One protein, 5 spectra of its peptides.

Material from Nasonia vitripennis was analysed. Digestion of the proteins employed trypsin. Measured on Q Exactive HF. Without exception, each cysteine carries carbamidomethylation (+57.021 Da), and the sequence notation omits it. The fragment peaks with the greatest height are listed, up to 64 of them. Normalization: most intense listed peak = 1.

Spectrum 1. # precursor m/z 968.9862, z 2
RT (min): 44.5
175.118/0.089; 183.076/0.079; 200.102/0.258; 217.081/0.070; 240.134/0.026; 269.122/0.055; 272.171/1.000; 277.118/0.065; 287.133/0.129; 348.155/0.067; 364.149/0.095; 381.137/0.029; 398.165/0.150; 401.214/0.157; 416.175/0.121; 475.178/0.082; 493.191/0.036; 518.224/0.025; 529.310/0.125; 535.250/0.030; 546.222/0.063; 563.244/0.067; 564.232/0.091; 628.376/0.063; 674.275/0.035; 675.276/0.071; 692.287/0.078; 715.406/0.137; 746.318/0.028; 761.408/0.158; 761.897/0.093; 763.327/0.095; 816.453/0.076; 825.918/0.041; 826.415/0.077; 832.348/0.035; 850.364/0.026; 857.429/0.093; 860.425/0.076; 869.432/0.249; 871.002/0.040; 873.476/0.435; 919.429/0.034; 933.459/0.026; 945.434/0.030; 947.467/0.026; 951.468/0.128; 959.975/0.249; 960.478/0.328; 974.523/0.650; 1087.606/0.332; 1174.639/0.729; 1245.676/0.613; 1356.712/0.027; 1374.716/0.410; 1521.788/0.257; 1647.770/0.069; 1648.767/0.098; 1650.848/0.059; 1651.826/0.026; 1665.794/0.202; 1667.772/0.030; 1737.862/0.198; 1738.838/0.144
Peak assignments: {"y1 +R": 175.12, "y2 +P": 272.17, "y3 +E": 401.21, "y4 +K": 529.31, "y5 +V": 628.38, "y6 +S": 715.41, "y7 +T": 816.45, "y8 +G": 873.48, "y9 +T": 974.52, "y10 +L": 1087.61, "y11 +S": 1174.64, "y12 +A": 1245.68, "y13 +E": 1374.72, "y14 +F": 1521.79, "y15++ +E": 825.92, "y16 +S": 1737.86, "y16++": 869.43, "y17++ +Q": 933.46, "b2 +AQ": 200.10, "b3 +S": 287.13, "b4 +E": 416.18, "b5 +F": 563.24, "b6 +E": 692.29, "b7 +A": 763.33, "b16": 1665.79, "y13-H2O": 1356.71, "y16-H2O++": 860.43, "b2-NH3": 183.08, "b3-H2O": 269.12, "b4-H2O": 398.17, "b5-NH3": 546.22, "b6-H2O": 674.28, "b8-H2O": 832.35, "b9-H2O": 945.43, "b16-H2O": 1647.77, "b16-NH3": 1648.77, "a5": 535.25, "p-H2O++": 959.98, "internal-SE": 217.08, "internal-EF": 277.12, "internal-FEA": 348.16, "internal-SEF": 364.15, "internal-SEFE": 493.19, "y15++ isotope": 826.42, "p-H2O++ isotope": 960.48}
Assignment: AQSEFEASLTGTSVKEPR
Conf.: secure, 99%
Other possibilities: none found

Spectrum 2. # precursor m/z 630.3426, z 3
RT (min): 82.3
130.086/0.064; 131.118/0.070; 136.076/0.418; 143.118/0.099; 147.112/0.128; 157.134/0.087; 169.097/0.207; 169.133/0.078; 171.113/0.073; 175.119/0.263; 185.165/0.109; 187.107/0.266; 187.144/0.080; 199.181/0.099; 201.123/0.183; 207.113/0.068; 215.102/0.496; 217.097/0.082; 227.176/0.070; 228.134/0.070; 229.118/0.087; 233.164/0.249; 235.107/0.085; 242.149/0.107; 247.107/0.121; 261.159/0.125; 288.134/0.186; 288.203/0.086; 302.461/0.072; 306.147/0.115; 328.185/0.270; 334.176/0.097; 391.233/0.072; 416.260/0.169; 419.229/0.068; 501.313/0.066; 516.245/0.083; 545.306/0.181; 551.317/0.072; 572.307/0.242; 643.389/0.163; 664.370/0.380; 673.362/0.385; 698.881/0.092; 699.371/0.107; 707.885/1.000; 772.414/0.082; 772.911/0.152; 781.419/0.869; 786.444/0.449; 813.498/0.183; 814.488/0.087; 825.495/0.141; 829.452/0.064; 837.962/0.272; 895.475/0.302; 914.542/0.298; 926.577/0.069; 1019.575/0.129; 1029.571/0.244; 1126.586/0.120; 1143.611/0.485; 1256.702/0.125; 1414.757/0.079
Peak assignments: {"y1 +R": 175.12, "y2 +L": 288.20, "y3 +Q": 416.26, "y4 +E": 545.31, "y5 +Q": 673.36, "y6 +L": 786.44, "y7 +K": 914.54, "y8 +D": 1029.57, "y9 +N": 1143.61, "y9++": 572.31, "y10 +I": 1256.70, "y11++ +A": 664.37, "y12 +S": 1414.76, "y12++": 707.89, "y13++ +F": 781.42, "y14++ +I": 837.96, "y15++ +D": 895.48, "b2 +VD": 215.10, "b3 +I": 328.19, "y9-NH3": 1126.59, "y12-H2O++": 698.88, "y12-NH3++": 699.37, "y13-H2O++": 772.41, "y13-NH3++": 772.91, "y14-NH3++": 829.45, "a2": 187.11, "internal-DI-CO": 201.12, "internal-FS-CO": 207.11, "internal-FS-H2O": 217.10, "internal-IN": 228.13, "internal-DI": 229.12, "internal-IF-CO": 233.16, "internal-FS": 235.11, "internal-LQ": 242.15, "internal-IF": 261.16, "internal-FSA-H2O": 288.13, "internal-FSA": 306.15, "internal-IFSA": 419.23}
Assignment: VDIFSAINDKLQEQLR
Conf.: secure, 99%
Other possibilities: none found

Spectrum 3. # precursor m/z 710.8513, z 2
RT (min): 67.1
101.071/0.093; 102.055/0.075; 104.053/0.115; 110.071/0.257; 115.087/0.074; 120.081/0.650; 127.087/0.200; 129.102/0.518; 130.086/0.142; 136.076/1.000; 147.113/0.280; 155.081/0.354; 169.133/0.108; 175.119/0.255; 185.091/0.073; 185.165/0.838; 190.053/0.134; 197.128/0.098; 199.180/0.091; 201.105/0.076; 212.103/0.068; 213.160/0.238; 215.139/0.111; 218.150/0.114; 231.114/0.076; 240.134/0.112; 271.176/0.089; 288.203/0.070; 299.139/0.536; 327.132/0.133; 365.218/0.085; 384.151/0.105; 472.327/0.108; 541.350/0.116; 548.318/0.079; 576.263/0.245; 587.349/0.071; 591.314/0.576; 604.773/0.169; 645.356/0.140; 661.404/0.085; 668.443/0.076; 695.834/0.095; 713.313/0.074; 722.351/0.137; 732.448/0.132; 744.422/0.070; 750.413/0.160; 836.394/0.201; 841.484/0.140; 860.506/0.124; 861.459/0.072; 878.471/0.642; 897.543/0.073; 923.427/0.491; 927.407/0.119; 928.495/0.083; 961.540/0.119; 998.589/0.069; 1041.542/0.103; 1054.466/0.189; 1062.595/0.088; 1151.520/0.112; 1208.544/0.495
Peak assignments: {"y1 +K": 147.11, "y2 +A": 218.15, "y3 +F": 365.22, "y5 +PE": 591.31, "y6 +M": 722.35, "y7 +N": 836.39, "y8 +S": 923.43, "y9 +M": 1054.47, "y10 +P": 1151.52, "y10++": 576.26, "y11 +G": 1208.54, "y11++": 604.77, "b2 +VI": 213.16, "y1-H2O": 129.10, "y1-NH3": 130.09, "a2": 185.17, "internal-GP-CO": 127.09, "internal-GP": 155.08, "Imm-E": 102.06, "Imm-M": 104.05, "Imm-F": 120.08}
Assignment: VIGPMSNMPEFAK
Conf.: secure, 99%
Other possibilities: none found

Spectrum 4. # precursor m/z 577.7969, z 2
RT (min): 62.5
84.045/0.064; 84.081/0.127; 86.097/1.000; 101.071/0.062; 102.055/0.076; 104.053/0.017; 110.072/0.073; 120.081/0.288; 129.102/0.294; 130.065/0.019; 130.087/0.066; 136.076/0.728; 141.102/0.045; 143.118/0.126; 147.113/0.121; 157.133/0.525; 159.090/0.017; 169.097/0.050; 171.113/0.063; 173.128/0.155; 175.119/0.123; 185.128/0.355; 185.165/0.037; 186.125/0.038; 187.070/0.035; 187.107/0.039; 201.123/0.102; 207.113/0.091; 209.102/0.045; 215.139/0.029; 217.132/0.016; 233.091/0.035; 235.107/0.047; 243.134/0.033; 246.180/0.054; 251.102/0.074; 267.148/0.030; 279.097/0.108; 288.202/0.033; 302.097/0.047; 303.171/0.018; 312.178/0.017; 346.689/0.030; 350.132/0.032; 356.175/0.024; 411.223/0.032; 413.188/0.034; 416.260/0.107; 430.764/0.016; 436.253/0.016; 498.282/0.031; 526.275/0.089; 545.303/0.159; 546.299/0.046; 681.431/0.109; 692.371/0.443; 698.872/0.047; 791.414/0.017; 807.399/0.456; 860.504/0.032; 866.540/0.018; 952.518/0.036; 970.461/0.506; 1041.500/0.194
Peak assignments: {"y1 +R": 175.12, "y2 +L": 288.20, "y3 +Q": 416.26, "y4 +E": 545.30, "y5 +F": 692.37, "y5++": 346.69, "y6 +D": 807.40, "y7 +Y": 970.46, "y8 +A": 1041.50, "b2 +LA": 185.13, "a2": 157.13, "internal-AY-CO": 207.11, "internal-AY": 235.11, "internal-YD-CO": 251.10, "internal-YD": 279.10, "internal-AYD": 350.13, "Imm-E-H2O": 84.05, "Imm-L/I": 86.10, "Imm-Q": 101.07, "Imm-E": 102.06, "Imm-F": 120.08, "Imm-Y": 136.08}
Assignment: LAYDFEQLR
Conf.: secure, 99%
Other possibilities: none found

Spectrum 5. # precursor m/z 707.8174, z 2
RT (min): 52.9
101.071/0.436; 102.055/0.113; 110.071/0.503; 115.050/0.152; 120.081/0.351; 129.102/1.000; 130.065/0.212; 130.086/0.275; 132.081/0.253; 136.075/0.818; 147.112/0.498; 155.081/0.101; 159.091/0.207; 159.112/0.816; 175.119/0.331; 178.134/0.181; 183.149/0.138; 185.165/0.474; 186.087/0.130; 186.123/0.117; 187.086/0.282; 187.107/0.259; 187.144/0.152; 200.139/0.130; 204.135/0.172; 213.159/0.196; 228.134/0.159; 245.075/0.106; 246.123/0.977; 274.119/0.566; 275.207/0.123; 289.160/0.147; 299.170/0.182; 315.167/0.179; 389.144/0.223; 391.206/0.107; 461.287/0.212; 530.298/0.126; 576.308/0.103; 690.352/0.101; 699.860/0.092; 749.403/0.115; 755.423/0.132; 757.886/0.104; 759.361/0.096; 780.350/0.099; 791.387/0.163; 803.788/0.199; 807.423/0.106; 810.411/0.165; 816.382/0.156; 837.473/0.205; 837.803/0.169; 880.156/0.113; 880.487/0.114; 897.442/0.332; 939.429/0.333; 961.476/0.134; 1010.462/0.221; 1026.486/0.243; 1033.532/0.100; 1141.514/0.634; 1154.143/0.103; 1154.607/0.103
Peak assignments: {"y1 +K": 147.11, "y2 +K": 275.21, "y3 +W": 461.29, "y4 +D": 576.31, "y6 +SF": 810.41, "y7 +S": 897.44, "y8 +E": 1026.49, "y9 +D": 1141.51, "b2 +SW": 274.12, "b3 +D": 389.14, "y1-H2O": 129.10, "y1-NH3": 130.09, "a2": 246.12, "Imm-E": 102.06, "Imm-F": 120.08, "Imm-W": 159.09}
Assignment: SWDESSFDWKK
Conf.: secure, 99%
Other possibilities: none found

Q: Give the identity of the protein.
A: Membrane metallo-endopeptidase-like 1 (A0A7M7H6E2).

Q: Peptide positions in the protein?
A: VDIFSAINDKLQEQLR (116-131), SWDESSFDWKK (187-197), AQSEFEASLTGTSVKEPR (387-404), LAYDFEQLR (515-523), VIGPMSNMPEFAK (717-729).

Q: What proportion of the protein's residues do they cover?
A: 9% (67 of 748 residues).